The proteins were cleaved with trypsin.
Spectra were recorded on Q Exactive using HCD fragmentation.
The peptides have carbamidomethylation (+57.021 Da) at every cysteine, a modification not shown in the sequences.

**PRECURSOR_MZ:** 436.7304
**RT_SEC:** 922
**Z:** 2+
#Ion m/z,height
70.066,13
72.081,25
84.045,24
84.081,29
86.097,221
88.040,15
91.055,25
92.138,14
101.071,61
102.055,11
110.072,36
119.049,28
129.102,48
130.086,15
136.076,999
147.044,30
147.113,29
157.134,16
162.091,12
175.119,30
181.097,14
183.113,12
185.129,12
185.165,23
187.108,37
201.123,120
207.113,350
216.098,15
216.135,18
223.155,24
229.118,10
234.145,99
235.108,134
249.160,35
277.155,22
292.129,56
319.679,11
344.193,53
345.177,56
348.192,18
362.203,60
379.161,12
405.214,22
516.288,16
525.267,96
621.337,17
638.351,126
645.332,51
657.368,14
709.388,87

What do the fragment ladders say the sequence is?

The neutral mass calculated from the precursor m/z 436.7304 and charge 2+ is 871.446 Da.

y ions: C-terminus first, starting mass water plus a proton (19.018):
y1 147.113: +128.095 = K
y2 234.145: +87.032 = S
y3 362.203: +128.058 = Q
y4 525.267: +163.064 = Y
y5 638.351: +113.084 = L/I
y6 709.388: +71.037 = A
Gap from the last y ion to MH+: 163.07 = Y

b ladder from the N-terminus, baseline proton = 1.007:
b2 235.108: +234.101 = tentatively A + Y, or F + S, or H + P, order unknown
b3 348.192: +113.084 = L/I

The spectrum is assigned to YALYQSK, calculated mass 871.444 Da. Note that the steps do not separate L from I.

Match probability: 99%
Annotated peaks:
- 84.05: immonium Q-NH3
- 84.08: immonium K-NH3
- 86.10: immonium L/I
- 101.07: immonium Q
- 129.10: y1-H2O
- 130.09: y1-NH3
- 136.08: immonium Y
- 147.11: y1
- 157.13: int. AL-CO
- 185.13: int. AL
- 207.11: a2
- 216.10: int. QS
- 216.14: y2-H2O
- 234.15: y2
- 235.11: b2
- 249.16: int. LY-CO
- 277.16: int. LY
- 292.13: int. YQ
- 319.68: y5++
- 344.19: y3-H2O
- 345.18: y3-NH3
- 348.19: b3
- 362.20: y3
- 379.16: int. YQS
- 405.21: int. LYQ
- 525.27: y4
- 638.35: y5
- 709.39: y6